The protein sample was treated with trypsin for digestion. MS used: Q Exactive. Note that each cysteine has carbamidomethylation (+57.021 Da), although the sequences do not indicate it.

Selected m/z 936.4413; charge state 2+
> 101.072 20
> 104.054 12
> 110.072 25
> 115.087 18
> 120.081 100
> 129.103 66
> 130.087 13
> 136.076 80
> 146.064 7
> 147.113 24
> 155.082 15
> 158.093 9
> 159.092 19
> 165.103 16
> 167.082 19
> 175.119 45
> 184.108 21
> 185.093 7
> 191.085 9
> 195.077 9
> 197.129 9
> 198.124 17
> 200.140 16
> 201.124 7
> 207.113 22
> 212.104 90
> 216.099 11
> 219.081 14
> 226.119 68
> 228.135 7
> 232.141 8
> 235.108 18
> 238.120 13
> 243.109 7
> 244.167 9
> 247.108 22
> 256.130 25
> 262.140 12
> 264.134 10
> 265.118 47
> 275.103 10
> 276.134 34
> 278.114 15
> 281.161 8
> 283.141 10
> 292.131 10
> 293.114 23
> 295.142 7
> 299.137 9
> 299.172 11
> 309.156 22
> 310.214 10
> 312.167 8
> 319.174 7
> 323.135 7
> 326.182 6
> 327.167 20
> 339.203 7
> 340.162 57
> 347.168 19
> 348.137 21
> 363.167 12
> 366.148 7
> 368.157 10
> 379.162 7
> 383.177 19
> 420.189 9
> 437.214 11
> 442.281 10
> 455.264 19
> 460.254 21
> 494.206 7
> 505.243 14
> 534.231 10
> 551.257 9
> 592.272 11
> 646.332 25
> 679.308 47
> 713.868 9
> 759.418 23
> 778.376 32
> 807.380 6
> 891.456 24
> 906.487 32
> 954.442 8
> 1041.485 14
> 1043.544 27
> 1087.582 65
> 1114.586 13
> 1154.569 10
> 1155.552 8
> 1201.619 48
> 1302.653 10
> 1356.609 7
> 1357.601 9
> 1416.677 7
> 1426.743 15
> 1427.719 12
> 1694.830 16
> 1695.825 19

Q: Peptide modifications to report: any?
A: The answer is no.

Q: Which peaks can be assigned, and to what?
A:
- y(1), 175.12
- y(3), 347.17
- y(4), 460.25
- y(5), 646.33
- y(6), 759.42
- y(7), 906.49
- y(8), 1043.54
- y(9), 1114.59
- y(10), 1201.62
- y(11), 1302.65
- b(2), 293.11
- y(1)-NH3, 158.09
- b(2)-H2O, 275.10
- a(2), 265.12
- int YNT, 379.16
- immonium H, 110.07
- immonium F, 120.08
- immonium Y, 136.08
- immonium W, 159.09

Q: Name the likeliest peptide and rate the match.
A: EYYNTSAHFLWIGDR
Match probability: 99%

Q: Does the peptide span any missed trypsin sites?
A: No, none.

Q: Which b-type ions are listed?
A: b2.